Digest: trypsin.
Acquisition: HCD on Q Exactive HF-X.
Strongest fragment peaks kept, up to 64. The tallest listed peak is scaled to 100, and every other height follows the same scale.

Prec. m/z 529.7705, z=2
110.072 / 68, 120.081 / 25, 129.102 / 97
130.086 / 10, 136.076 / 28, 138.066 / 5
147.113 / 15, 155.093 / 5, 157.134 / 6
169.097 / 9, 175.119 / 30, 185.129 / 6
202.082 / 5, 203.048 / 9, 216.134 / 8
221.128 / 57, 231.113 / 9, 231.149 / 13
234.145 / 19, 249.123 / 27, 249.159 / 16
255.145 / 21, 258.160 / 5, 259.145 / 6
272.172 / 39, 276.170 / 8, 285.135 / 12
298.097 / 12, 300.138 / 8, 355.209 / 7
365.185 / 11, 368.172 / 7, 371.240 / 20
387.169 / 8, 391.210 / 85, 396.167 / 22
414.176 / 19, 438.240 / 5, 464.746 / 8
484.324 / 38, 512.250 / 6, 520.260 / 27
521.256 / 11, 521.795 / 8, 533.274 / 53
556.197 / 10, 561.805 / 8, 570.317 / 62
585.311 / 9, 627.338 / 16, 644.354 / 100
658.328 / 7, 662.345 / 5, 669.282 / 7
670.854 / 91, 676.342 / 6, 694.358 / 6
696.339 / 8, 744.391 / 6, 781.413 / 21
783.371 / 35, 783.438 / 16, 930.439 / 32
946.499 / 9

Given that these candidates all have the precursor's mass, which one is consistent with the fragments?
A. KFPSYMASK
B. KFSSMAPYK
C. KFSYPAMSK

C, KFSYPAMSK. The counts of b and y ions that match are 5 for A, 5 for B and 9 for C.

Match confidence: 99%
Assigned peaks: {"129.102": "y1-H2O", "533.274": "y5", "783.371": "y7", "930.439": "y8", "136.076": "Imm-Y", "120.081": "Imm-F", "234.145": "y2", "147.113": "y1", "521.256": "prec-NH3^2", "365.185": "y3", "130.086": "y1-NH3", "300.138": "int PAM", "387.169": "int PAMS", "276.170": "b2", "216.134": "y2-H2O", "696.339": "y6", "676.342": "b6-H2O", "694.358": "b6", "259.145": "b2-NH3", "258.160": "b2-H2O"}